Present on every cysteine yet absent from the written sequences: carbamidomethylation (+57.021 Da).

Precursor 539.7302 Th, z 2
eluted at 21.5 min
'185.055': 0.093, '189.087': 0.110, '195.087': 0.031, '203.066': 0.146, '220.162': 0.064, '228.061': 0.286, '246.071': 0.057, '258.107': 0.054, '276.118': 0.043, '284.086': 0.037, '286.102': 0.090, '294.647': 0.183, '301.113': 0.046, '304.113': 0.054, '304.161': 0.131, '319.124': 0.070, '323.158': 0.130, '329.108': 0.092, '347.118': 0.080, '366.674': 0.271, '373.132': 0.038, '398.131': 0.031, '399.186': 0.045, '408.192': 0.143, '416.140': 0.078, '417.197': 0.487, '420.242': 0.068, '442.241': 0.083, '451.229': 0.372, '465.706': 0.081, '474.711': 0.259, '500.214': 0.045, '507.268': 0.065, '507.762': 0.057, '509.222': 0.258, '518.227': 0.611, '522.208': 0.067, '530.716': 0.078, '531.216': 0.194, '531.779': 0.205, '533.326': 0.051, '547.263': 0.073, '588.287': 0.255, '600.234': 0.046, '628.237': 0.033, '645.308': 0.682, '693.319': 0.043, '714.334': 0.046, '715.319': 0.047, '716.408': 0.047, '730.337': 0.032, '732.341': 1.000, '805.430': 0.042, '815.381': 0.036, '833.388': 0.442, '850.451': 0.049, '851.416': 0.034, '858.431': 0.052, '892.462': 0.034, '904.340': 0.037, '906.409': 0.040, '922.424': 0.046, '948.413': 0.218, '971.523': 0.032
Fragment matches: 304.161 = y_2; 451.229 = y_3; 588.287 = y_4; 294.647 = y_4^2; 645.308 = y_5; 323.158 = y_5^2; 732.341 = y_6; 366.674 = y_6^2; 833.388 = y_7; 417.197 = y_7^2; 948.413 = y_8; 474.711 = y_8^2; 246.071 = b_2; 347.118 = b_3; 904.340 = b_8; 714.334 = y_6-H2O; 715.319 = y_6-NH3; 815.381 = y_7-H2O; 408.192 = y_7-H2O^2; 465.706 = y_8-H2O^2; 228.061 = b_2-H2O; 329.108 = b_3-H2O; 416.140 = b_4-H2O; 319.124 = a_3; 531.216 = parent-NH3^2; 189.087 = internal TS; 195.087 = internal GH; 286.102 = internal DTS-H2O; 304.113 = internal DTS
Likeliest peptide: [Carbamyl]-SDTSGHFER
Match confidence: confident
PTMs: carbamylation on the N-terminus | Molecular formula: C43H63N15O18 | Calculated mass: 1077.4476 Da | Matched intensity: 68% | Neutral mass: 1077.446 Da | Residues the ladder does not order: none

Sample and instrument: The biological source of the sample is Homo sapiens. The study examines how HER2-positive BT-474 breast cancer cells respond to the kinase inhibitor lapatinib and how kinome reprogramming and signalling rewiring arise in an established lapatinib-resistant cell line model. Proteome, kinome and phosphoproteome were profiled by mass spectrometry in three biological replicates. Experimental condition: strain: BT-474; material: cultured breast cancer cells; extract: full proteome, hydrophilic strong anion exchange fractionation; fraction: 10. Proteins were subjected to digestion with trypsin. Precursor fragmentation: HCD.